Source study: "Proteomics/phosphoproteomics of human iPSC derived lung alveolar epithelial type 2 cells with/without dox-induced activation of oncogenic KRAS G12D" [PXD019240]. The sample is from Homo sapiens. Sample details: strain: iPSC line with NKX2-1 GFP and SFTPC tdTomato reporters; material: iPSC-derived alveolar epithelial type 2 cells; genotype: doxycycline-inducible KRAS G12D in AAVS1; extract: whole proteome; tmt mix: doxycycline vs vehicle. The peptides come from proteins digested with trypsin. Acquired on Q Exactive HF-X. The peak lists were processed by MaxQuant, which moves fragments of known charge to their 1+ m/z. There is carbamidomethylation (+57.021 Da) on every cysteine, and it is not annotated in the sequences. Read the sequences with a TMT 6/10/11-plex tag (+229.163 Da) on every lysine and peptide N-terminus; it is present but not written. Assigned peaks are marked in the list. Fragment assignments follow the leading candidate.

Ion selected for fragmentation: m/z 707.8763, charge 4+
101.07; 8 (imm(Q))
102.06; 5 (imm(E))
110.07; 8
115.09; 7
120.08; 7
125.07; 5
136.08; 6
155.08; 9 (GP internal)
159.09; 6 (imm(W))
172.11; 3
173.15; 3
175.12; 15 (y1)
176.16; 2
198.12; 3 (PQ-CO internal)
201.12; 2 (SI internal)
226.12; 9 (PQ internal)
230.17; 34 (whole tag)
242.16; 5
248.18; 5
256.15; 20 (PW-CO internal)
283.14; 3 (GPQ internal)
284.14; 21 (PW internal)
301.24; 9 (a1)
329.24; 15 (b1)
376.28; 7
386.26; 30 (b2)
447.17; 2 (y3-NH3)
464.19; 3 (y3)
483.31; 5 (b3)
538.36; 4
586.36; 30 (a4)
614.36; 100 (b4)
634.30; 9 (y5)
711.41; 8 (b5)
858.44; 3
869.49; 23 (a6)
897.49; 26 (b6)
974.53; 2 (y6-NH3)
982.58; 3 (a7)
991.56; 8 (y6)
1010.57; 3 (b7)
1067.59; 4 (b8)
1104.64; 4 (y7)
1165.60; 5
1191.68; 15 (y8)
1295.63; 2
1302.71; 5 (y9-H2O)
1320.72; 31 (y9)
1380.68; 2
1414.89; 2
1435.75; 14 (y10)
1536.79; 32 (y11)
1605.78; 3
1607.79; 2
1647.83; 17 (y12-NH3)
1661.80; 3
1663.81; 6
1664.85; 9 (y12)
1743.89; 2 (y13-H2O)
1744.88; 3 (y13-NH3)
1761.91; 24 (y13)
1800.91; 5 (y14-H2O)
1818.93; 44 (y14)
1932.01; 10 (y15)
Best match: VGPMPWLGPQTDESIKGLCER (almost certain)
Calculated mass: 2827.4767 Da
Share of listed intensity explained: 87%
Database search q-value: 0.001
Protein's organism: Homo sapiens
Measured neutral mass: 2827.476 Da